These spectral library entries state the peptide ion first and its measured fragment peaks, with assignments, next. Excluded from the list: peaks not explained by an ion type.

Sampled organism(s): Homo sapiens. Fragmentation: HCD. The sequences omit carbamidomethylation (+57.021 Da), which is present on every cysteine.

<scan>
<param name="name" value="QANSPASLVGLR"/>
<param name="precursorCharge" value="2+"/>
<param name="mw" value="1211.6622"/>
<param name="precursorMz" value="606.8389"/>
<peaks>
  <p m_z="141.102" intensity="51" ion="int(PA-CO)"/>
  <p m_z="158.092" intensity="69" ion="y1-NH3"/>
  <p m_z="169.097" intensity="55" ion="int(PA)"/>
  <p m_z="172.108" intensity="53" ion="a2"/>
  <p m_z="173.129" intensity="999" ion="int(SL-CO)"/>
  <p m_z="175.119" intensity="250" ion="y1"/>
  <p m_z="182.092" intensity="48" ion="b2-H2O"/>
  <p m_z="183.077" intensity="48" ion="b2-NH3"/>
  <p m_z="200.103" intensity="62" ion="b2"/>
  <p m_z="201.124" intensity="199" ion="int(SL)"/>
  <p m_z="238.119" intensity="68" ion="int(SPA-H2O)"/>
  <p m_z="256.129" intensity="47" ion="int(SPA)"/>
  <p m_z="328.198" intensity="65" ion="y3-NH3"/>
  <p m_z="345.225" intensity="421" ion="y3"/>
  <p m_z="406.754" intensity="99" ion="y8++"/>
  <p m_z="427.266" intensity="52" ion="y4-NH3"/>
  <p m_z="444.293" intensity="452" ion="y4"/>
  <p m_z="557.378" intensity="186" ion="y5"/>
  <p m_z="597.836" intensity="154" ion="p-H2O++"/>
  <p m_z="626.397" intensity="55" ion="y6-H2O"/>
  <p m_z="644.410" intensity="527" ion="y6"/>
  <p m_z="715.447" intensity="220" ion="y7"/>
  <p m_z="812.499" intensity="523" ion="y8"/>
  <p m_z="899.530" intensity="129" ion="y9"/>
  <p m_z="996.546" intensity="60" ion="y10-NH3"/>
  <p m_z="1013.573" intensity="147" ion="y10"/>
  <p m_z="1084.609" intensity="49" ion="y11"/>
</peaks>
</scan>
Assignment confidence: 0.99

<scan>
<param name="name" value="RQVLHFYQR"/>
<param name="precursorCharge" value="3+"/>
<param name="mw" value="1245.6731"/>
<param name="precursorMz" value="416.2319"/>
<peaks>
  <p m_z="110.072" intensity="819" ion="immonium H"/>
  <p m_z="112.087" intensity="28" ion="immonium R-NH3"/>
  <p m_z="120.081" intensity="309" ion="immonium F"/>
  <p m_z="136.076" intensity="69" ion="immonium Y"/>
  <p m_z="157.109" intensity="38" ion="y1-H2O"/>
  <p m_z="158.092" intensity="23" ion="y1-NH3"/>
  <p m_z="175.119" intensity="198" ion="y1"/>
  <p m_z="257.140" intensity="28" ion="int(HF-CO)"/>
  <p m_z="268.140" intensity="35" ion="b2-NH3"/>
  <p m_z="283.144" intensity="54" ion="int(FY-CO)"/>
  <p m_z="285.135" intensity="29" ion="int(HF)"/>
  <p m_z="285.167" intensity="114" ion="b2"/>
  <p m_z="286.151" intensity="63" ion="y2-NH3"/>
  <p m_z="292.129" intensity="27" ion="int(YQ)"/>
  <p m_z="303.178" intensity="113" ion="y2"/>
  <p m_z="307.158" intensity="20" ion="y4++"/>
  <p m_z="309.180" intensity="19" ion="b5-NH3++"/>
  <p m_z="311.139" intensity="22" ion="int(FY)"/>
  <p m_z="317.693" intensity="278" ion="b5++"/>
  <p m_z="356.241" intensity="154" ion="a3"/>
  <p m_z="367.208" intensity="28" ion="b3-NH3"/>
  <p m_z="375.688" intensity="160" ion="y5++"/>
  <p m_z="384.236" intensity="330" ion="b3"/>
  <p m_z="391.228" intensity="68" ion="b6++"/>
  <p m_z="410.556" intensity="50" ion="p-NH3+++"/>
  <p m_z="449.215" intensity="41" ion="y3-NH3"/>
  <p m_z="466.241" intensity="557" ion="y3"/>
  <p m_z="469.325" intensity="358" ion="a4"/>
  <p m_z="480.294" intensity="64" ion="b4-NH3"/>
  <p m_z="497.320" intensity="968" ion="b4"/>
  <p m_z="536.789" intensity="18" ion="b8++"/>
  <p m_z="545.796" intensity="19" ion="y8++"/>
  <p m_z="596.284" intensity="43" ion="y4-NH3"/>
  <p m_z="606.385" intensity="48" ion="a5"/>
  <p m_z="613.310" intensity="999" ion="y4"/>
  <p m_z="617.350" intensity="23" ion="b5-NH3"/>
  <p m_z="634.380" intensity="236" ion="b5"/>
  <p m_z="750.369" intensity="230" ion="y5"/>
  <p m_z="863.453" intensity="27" ion="y6"/>
</peaks>
</scan>
Assignment confidence: 0.99

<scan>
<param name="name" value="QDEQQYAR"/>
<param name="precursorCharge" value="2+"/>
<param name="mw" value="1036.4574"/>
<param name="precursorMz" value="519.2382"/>
<peaks>
  <p m_z="136.076" intensity="31" ion="immonium Y"/>
  <p m_z="158.093" intensity="32" ion="y1-NH3"/>
  <p m_z="175.120" intensity="244" ion="y1"/>
  <p m_z="226.083" intensity="150" ion="b2-H2O"/>
  <p m_z="227.067" intensity="170" ion="b2-NH3"/>
  <p m_z="229.130" intensity="36" ion="y2-NH3"/>
  <p m_z="240.099" intensity="142" ion="int(EQ-H2O)"/>
  <p m_z="244.094" intensity="59" ion="b2"/>
  <p m_z="246.157" intensity="308" ion="y2"/>
  <p m_z="258.109" intensity="40" ion="int(EQ)"/>
  <p m_z="355.126" intensity="105" ion="b3-H2O"/>
  <p m_z="356.110" intensity="111" ion="b3-NH3"/>
  <p m_z="373.137" intensity="78" ion="b3"/>
  <p m_z="392.194" intensity="31" ion="y3-NH3"/>
  <p m_z="409.221" intensity="474" ion="y3"/>
  <p m_z="483.183" intensity="43" ion="b4-H2O"/>
  <p m_z="484.168" intensity="65" ion="b4-NH3"/>
  <p m_z="510.233" intensity="999" ion="p-H2O++"/>
  <p m_z="537.280" intensity="430" ion="y4"/>
  <p m_z="611.244" intensity="35" ion="b5-H2O"/>
  <p m_z="612.231" intensity="44" ion="b5-NH3"/>
  <p m_z="648.314" intensity="165" ion="y5-NH3"/>
  <p m_z="665.339" intensity="254" ion="y5"/>
  <p m_z="774.315" intensity="29" ion="b6-H2O"/>
  <p m_z="776.375" intensity="51" ion="y6-H2O"/>
  <p m_z="777.361" intensity="51" ion="y6-NH3"/>
  <p m_z="794.381" intensity="309" ion="y6"/>
  <p m_z="909.407" intensity="189" ion="y7"/>
</peaks>
</scan>
Assignment confidence: 0.99